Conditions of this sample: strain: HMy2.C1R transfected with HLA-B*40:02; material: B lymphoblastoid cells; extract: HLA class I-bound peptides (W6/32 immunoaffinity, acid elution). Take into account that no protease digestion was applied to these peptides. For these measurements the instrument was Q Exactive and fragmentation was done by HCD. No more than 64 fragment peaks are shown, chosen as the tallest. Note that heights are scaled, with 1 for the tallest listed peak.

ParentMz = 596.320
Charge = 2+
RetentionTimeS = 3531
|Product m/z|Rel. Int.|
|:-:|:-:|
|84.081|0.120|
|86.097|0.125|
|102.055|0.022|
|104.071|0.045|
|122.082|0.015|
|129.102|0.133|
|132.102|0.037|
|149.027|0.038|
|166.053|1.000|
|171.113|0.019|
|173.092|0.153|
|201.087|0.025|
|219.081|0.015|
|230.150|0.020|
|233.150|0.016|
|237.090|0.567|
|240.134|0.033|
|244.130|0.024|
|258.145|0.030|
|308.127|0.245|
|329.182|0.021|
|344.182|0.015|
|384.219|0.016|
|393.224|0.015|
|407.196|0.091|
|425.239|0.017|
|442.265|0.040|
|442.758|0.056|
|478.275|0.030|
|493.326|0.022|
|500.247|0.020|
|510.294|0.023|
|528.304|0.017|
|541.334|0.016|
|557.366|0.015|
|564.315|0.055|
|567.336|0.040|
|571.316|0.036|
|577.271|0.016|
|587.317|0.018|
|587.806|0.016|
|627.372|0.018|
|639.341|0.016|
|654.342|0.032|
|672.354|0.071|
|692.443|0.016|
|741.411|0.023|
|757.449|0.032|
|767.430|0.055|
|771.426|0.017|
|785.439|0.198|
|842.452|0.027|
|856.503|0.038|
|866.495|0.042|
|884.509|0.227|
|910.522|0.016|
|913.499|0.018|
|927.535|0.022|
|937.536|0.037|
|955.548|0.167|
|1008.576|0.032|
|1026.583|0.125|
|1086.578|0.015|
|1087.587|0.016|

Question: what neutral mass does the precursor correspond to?
Evaluating 2 × (m/z − 1.00728) gives 1190.625 Da.

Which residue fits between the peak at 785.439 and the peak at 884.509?
The residue matching the gap of 99.070 is valine (V), residue mass 99.068.

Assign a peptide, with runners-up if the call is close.
KEAIETIVAAM[Oxidation] (99%)

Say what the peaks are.
mz,ion
84.08,K-NH3 immonium
86.10,L/I immonium
102.06,E immonium
166.05,y1
171.11,int. VA
173.09,y2-CH4SO
201.09,int. EA
219.08,y2-H2O
230.15,a2
237.09,y2
240.13,b2-H2O
244.13,y3-CH4SO
258.15,b2
308.13,y3
329.18,b3
344.18,int. IET
384.22,b7-H2O++
393.22,b7++
407.20,y4
425.24,b4-NH3
442.27,b4
442.76,b8++
478.28,b9++
564.32,precursor-CH4SO++
587.32,precursor-H2O++
587.81,precursor-NH3++
654.34,b6-H2O
672.35,b6
757.45,a7
767.43,b7-H2O
785.44,b7
866.50,b8-H2O
884.51,b8
937.54,b9-H2O
955.55,b9
1008.58,b10-H2O
1026.58,b10

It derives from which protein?
Guanine nucleotide-binding protein G(s) subunit alpha isoforms short (GNAS, P63092), residues 100 to 110.